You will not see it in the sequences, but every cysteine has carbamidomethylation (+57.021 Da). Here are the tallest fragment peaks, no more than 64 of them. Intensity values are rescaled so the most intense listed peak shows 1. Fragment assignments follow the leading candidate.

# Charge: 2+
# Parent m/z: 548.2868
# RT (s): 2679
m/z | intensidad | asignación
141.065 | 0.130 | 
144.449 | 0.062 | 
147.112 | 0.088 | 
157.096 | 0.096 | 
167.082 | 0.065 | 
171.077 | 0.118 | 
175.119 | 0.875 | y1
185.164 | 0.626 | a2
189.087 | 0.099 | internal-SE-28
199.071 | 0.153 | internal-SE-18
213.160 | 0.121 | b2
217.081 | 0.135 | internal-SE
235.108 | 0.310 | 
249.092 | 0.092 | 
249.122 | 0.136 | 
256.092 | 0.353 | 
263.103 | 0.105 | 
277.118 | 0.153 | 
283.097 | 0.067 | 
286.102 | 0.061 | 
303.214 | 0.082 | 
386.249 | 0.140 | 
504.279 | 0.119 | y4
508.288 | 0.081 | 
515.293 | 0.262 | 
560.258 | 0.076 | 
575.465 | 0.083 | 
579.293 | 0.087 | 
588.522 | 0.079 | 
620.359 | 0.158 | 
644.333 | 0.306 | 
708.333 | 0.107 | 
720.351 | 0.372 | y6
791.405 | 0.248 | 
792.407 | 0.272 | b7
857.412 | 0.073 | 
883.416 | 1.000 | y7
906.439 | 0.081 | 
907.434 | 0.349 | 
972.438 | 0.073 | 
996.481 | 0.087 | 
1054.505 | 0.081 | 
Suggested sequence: VIYSESLER, almost certain, 99%
Mods: none
Elemental formula: C48H78N12O17
Theoretical neutral mass: 1094.5608 Da
Precursor mass error: -1.6 ppm
Intensity explained: 47%
Cleavages seen: 5 of 8
From protein: Intercellular adhesion molecule 4 (ICAM4, Q14773)
Protein positions: 174-182
Species: Homo sapiens
Order taken from the database: V1-I2, S4-E5, S6-L7

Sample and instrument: The sample under study is from Homo sapiens. Proteins were proteolysed with trypsin. Spectra were recorded on Q Exactive using HCD fragmentation.